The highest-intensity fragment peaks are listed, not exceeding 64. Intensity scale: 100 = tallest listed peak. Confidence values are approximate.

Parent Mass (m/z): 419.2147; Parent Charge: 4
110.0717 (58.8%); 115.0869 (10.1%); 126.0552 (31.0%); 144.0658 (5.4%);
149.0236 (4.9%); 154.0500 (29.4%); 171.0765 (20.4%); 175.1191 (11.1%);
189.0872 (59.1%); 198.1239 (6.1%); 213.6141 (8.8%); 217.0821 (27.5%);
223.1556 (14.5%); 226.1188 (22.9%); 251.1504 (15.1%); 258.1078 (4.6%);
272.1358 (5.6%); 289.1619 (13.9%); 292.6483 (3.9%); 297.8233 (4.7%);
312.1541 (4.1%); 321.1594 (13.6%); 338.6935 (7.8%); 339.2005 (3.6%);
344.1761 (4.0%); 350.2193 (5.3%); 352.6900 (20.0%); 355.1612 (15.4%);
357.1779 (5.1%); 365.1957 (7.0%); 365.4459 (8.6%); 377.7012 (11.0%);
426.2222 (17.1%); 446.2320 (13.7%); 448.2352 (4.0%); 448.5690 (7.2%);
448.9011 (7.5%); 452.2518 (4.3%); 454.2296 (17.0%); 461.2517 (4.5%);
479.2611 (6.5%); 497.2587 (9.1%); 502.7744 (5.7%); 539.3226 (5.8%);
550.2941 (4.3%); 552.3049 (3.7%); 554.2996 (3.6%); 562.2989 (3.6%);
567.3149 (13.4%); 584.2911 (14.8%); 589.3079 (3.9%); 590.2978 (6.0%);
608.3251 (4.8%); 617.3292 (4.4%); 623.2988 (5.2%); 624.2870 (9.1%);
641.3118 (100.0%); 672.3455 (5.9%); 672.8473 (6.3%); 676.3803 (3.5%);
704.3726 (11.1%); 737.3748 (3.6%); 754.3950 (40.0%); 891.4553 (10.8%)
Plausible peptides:
1. SEPQEVLHIGSAHNR (confidence 99%)
Molecular formula: C70H112N24O24
Error: +0.9 ppm
Share of listed intensity explained: 75%
Bonds covered: 11 of 14
From protein: PDZ and LIM domain protein 1 (PDLIM1, O00151)
Ions assigned: 175.12 (y1+); 289.16 (y2+); 426.22 (y3+); 213.61 (y3++); 497.26 (y4+); 584.29 (y5+); 292.65 (y5++); 641.31 (y6+); 321.16 (y6++); 754.40 (y7+); 377.70 (y7++); 891.46 (y8+); 446.23 (y8++); 297.82 (y8+++); 502.77 (y9++); 552.30 (y10++); 365.20 (y13++++); 217.08 (b2+); 272.14 (y2-NH3+); 623.30 (y6-H2O+); 624.29 (y6-NH3+); 312.15 (y6-H2O++); 737.37 (y7-NH3+); 672.35 (y12-NH3++); 189.09 (a2+); 198.12 (internal-PQ-CO); 223.16 (internal-LH-CO); 226.12 (internal-PQ); 251.15 (internal-LH); 258.11 (internal-QE); 350.22 (internal-VLH); 355.16 (internal-EPQ); 357.18 (internal-QEV); 454.23 (internal-PQEV); 479.26 (internal-EVLH); 567.31 (internal-PQEVL); 704.37 (internal-PQEVLH); 110.07 (Imm-H); 365.45 (y13++++ iso1); 672.85 (y12-NH3++ iso1)

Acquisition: Organism of origin: Homo sapiens. Fragmented by HCD.